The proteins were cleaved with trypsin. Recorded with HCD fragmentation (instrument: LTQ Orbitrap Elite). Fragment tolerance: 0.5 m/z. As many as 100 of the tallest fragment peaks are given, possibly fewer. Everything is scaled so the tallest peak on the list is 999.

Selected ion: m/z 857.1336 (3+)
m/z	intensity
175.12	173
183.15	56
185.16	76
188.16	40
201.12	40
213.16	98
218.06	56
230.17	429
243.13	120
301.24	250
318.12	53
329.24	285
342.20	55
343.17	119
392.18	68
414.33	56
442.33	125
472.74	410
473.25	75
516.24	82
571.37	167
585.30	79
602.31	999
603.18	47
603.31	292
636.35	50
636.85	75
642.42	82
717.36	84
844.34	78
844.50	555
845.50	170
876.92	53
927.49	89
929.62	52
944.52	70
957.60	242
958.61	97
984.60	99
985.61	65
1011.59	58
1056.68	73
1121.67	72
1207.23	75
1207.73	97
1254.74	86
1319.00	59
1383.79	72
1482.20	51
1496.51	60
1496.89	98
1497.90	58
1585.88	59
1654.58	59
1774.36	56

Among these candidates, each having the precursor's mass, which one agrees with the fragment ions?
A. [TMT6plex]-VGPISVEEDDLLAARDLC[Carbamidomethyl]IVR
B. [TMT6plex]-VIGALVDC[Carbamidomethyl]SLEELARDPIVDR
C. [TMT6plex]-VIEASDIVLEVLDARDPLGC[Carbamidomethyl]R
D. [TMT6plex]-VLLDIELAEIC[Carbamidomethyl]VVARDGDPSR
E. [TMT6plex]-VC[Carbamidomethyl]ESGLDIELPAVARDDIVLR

Best fit: C
The counts of b and y ions that match are 5 for A, 4 for B, 17 for C, 3 for D and 4 for E.

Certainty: 99%
Labelled peaks: 175.12 y1; 301.24 a1; 318.12 y2-NH3; 329.24 b1; 392.18 y3; 414.33 a2; 442.33 b2; 472.74 y8^2; 571.37 b3; 585.30 y5-NH3; 602.31 y5; 603.18 y5 13C; 636.35 y11^2; 642.42 b4; 717.36 y6; 844.50 b6; 845.50 b6 13C; 927.49 y8-NH3 or b15^2; 929.62 a7; 944.52 y8; 957.60 b7; 958.61 b7 13C; 984.60 b16^2; 1056.68 b8